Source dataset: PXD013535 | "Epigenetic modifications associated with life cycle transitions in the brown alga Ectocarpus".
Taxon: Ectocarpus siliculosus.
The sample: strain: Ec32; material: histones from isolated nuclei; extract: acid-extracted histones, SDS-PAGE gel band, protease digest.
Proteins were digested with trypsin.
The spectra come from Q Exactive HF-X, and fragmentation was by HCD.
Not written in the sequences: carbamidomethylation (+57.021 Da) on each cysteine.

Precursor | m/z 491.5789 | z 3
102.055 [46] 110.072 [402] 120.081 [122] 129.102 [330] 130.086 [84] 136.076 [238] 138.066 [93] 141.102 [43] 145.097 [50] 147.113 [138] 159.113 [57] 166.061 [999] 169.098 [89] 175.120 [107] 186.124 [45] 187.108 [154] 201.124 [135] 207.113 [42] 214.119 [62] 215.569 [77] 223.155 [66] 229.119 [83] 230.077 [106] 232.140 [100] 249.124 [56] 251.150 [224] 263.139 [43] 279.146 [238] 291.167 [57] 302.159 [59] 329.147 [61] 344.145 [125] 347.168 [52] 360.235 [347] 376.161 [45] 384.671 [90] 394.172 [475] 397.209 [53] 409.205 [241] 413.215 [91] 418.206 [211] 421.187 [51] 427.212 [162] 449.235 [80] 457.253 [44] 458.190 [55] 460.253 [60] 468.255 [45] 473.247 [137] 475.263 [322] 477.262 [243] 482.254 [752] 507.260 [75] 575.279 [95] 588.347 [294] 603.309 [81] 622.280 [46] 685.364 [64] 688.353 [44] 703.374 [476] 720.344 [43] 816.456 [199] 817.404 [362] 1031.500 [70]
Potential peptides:
  VNDIDVPADKDSGK | highly likely
Modifications: none | Calculated monoisotopic mass: 1471.7155 Da | Precursor mass error: -0.4 ppm | Cleavages seen: 7 of 13 | Species: Ectocarpus siliculosus | Measured neutral mass: 1471.715 Da | Specificity: one end was not made by the enzyme | Residues the ladder does not order: V1-N2, D5-V6, A8-D11, S12-G13
Annotated peaks: 147.113 = y1, 291.167 = y3, 720.344 = y7, 817.404 = y8, 409.205 = y8++, 1031.500 = y10, 214.119 = b2, 329.147 = b3, 129.102 = y1-H2O, 130.086 = y1-NH3, 187.108 = y2-NH3, 186.124 = a2